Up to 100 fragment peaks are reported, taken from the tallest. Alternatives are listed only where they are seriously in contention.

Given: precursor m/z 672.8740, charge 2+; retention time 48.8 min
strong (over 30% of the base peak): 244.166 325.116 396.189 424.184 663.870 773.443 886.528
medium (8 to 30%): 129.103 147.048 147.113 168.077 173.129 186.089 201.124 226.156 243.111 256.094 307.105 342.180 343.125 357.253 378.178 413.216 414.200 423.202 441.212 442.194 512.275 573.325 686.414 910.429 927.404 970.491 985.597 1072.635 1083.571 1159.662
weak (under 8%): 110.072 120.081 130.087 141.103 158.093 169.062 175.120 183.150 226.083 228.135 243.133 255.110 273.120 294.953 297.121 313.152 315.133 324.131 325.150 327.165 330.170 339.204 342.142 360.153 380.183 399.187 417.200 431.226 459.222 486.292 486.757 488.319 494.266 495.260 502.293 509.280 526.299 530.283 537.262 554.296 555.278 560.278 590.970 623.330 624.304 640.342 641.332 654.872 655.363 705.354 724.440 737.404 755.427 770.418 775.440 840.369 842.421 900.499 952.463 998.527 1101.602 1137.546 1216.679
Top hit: QGSSVLSLSELPK
How sure: very strong, 99%
Modified residues: none; Formula: C58H101N15O21; Precursor mass error: +2.8 ppm; Matched intensity: 65%; Cleavages seen: 12 of 12; Protein's organism: Homo sapiens; Residues the ladder does not order: none
Fragment assignments: y1-H2O = 129.103, y1-NH3 = 130.087, y1 = 147.113, a2 = 158.093, b2-H2O = 168.077, b2-NH3 = 169.062, int LS-CO = 173.129, b2 = 186.089, int LS = 201.124, y2-H2O = 226.156, int EL = 243.133, y2 = 244.166, b3-H2O = 255.110, b3-NH3 = 256.094, b3 = 273.120, int LSE = 330.170, b4-H2O = 342.142, b4-NH3 = 343.125, y3 = 357.253, b4 = 360.153, int SLSE = 417.200, a5 = 431.226, b5-H2O = 441.212, b5-NH3 = 442.194, b5 = 459.222, y4 = 486.292, b6-H2O = 554.296, b6-NH3 = 555.278, y5 = 573.325, b7-H2O = 641.332, precursor-H2O^2 = 663.870, y6 = 686.414, y7-H2O = 755.427, y7 = 773.443, b9-NH3 = 842.421, y8 = 886.528, b10-H2O = 970.491, y9 = 985.597, y10 = 1072.635, b11-H2O = 1083.571, y11 = 1159.662, y12 = 1216.679

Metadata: Biological source: Homo sapiens. Fragmentation was carried out by HCD.